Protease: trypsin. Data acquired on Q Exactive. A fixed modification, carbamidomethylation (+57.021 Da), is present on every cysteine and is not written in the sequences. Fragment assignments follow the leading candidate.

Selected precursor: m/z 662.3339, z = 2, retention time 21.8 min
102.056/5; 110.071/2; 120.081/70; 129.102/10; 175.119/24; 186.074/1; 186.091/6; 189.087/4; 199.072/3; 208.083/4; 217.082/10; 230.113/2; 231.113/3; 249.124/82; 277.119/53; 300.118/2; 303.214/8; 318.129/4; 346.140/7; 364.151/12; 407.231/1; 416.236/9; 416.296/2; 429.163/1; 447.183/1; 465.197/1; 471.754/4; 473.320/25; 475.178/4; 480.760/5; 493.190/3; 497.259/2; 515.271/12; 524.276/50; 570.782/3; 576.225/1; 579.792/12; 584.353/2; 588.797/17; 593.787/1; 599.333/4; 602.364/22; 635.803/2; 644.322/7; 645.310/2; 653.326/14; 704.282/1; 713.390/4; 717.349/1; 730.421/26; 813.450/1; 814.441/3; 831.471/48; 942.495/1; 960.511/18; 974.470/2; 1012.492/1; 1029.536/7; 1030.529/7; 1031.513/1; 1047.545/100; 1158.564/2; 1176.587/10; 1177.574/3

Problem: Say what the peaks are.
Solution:
y1 +R: 175.119
y2 +K: 303.214
y3 +L: 416.296
y4 +G: 473.320
y5 +E: 602.364
y6 +Q: 730.421
y7 +T: 831.471
y7^2: 416.236
y8 +E: 960.511
y8^2: 480.760
y9 +S: 1047.545
y9^2: 524.276
y10 +E: 1176.587
y10^2: 588.797
b2 +FE: 277.119
b3 +S: 364.151
b4 +E: 493.190
y5-H2O: 584.353
y6-NH3: 713.390
y7-NH3: 814.441
y7-H2O^2: 407.231
y8-H2O: 942.495
y8-H2O^2: 471.754
y9-H2O: 1029.536
y9-H2O^2: 515.271
y10-H2O^2: 579.792
b3-H2O: 346.140
b4-H2O: 475.178
a2: 249.124
a4: 465.197
prec-H2O^2: 653.326
int ES-CO: 189.087
int ES-H2O: 199.072
int ES: 217.082
int TQ: 230.113
int SET-H2O: 300.118
int SET: 318.129
imm(E): 102.056
imm(F): 120.081

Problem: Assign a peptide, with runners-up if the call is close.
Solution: FESETQEGLKR
How sure: 99%

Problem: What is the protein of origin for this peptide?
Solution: Phosphoglucomutase (VL15_35790, A0A0J5Z967, Burkholderia cepacia), residues 434 to 444 (shared; other genes: 1).

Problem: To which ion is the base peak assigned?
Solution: That's y9 at m/z 1047.545, in other words the last 9 residues (SETQEGLKR), charge 1+.

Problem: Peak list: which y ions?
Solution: y1, y2, y3, y4, y5, y6, y7, y8, y9 and y10.

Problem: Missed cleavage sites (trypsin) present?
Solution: Yes: after K10 (1 in all).